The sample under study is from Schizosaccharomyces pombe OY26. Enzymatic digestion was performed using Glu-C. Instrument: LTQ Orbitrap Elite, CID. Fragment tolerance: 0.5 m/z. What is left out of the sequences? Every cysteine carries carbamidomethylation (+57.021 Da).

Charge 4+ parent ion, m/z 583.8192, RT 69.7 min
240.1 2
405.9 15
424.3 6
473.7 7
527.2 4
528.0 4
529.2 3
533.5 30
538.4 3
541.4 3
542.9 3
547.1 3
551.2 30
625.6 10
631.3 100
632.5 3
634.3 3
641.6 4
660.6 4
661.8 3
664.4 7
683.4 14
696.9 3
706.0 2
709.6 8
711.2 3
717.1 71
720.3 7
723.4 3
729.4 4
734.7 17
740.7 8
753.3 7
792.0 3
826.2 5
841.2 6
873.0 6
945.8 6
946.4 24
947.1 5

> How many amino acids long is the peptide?
Number of residues: 21.

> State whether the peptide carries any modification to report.
No, none.

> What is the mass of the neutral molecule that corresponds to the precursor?
With 1.00728 as the proton mass, (m/z − 1.00728) × 4 = 2331.248 Da.

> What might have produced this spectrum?
LATGVPIVYHLDKDGKYVSKE
How sure: very high, 99%

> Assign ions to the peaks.
y16(3+) 631.3
y19(3+) 717.1
y16(2+) 946.4
y20-H2O(3+) or y20-NH3(3+) 734.7
y7(2+) 405.9
y18(3+) 683.4
y5 or y16-NH3(3+) 625.6
b5-H2O 424.3
y14(2+) 841.2
y11(2+) 641.6

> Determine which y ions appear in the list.
y7, y11, y14, y16, y18 and y19.